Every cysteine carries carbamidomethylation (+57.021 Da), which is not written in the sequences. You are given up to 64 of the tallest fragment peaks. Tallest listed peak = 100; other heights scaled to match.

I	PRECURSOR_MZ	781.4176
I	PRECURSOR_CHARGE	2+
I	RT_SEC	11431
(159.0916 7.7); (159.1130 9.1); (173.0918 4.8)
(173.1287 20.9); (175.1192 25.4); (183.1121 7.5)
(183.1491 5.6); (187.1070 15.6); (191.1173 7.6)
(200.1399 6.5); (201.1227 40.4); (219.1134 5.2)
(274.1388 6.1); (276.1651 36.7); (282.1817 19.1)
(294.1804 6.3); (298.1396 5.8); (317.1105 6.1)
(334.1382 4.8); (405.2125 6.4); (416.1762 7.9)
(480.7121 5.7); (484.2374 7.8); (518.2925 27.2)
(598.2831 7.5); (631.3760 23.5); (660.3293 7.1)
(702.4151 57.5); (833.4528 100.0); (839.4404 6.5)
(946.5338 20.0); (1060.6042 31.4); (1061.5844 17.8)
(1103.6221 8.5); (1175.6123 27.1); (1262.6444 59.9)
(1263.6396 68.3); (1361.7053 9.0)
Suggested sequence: LSVSDNIMAILETR, near certain, 99%
Modifications: none; Monoisotopic mass: 1560.8181 Da; Precursor error: +1.6 ppm; Share of listed intensity explained: 82%; Species: Pseudomonas aeruginosa; Neutral mass: 1560.821 Da; Order not fixed by the main ion series: L1-S2, D5-N6
Identified fragments: 159.1130 int. SV-CO, 173.1287 a2, 175.1192 y1, 183.1121 b2-H2O, 187.1070 int. SV, 201.1227 b2, 274.1388 int. SVS, 276.1651 y2, 282.1817 b3-H2O, 317.1105 int. SDN, 405.2125 y3, 416.1762 int. VSDN, 484.2374 b5-H2O, 518.2925 y4, 598.2831 b6-H2O, 631.3760 y5, 702.4151 y6, 833.4528 y7, 946.5338 y8, 1175.6123 y10, 1262.6444 y11, 1263.6396 y11 M+1, 1361.7053 y12

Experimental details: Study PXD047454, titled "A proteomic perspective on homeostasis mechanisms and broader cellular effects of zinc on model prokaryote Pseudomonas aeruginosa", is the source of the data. The sample under study is from Pseudomonas aeruginosa PAO1. Recorded for this sample: material: cells; medium: M9 minimal medium; time: 16 h (mid-log phase). Proteins were cut into peptides with trypsin. Acquisition instrument: Q Exactive.